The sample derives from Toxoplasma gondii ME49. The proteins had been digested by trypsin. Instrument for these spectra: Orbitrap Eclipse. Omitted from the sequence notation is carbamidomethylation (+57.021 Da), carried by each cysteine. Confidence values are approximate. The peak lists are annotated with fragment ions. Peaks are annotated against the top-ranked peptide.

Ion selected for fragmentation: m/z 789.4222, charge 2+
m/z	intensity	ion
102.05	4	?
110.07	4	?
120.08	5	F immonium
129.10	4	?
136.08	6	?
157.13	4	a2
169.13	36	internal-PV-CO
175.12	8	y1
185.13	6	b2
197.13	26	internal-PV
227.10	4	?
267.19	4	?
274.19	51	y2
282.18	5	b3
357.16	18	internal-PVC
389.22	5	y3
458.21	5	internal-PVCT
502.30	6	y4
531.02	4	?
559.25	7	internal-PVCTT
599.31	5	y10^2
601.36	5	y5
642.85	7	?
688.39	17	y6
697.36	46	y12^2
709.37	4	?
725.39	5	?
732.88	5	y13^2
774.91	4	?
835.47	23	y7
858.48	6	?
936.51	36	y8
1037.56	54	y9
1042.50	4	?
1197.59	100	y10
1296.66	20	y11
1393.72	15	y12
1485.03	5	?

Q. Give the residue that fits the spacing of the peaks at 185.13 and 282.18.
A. With a residue mass of 97.05, proline (P) matches the gap of 97.05.

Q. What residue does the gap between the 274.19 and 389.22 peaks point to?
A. The separation is 115.03, consistent with aspartate (D) at residue mass 115.03.

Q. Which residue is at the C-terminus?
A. Arginine, written R.

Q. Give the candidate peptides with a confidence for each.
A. LAPVCTTFSVLDVR
Reliability: 0.99

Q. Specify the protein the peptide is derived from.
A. Kelch repeat-containing protein (TGME49_229000, A0A125YP46), residues 470 to 483.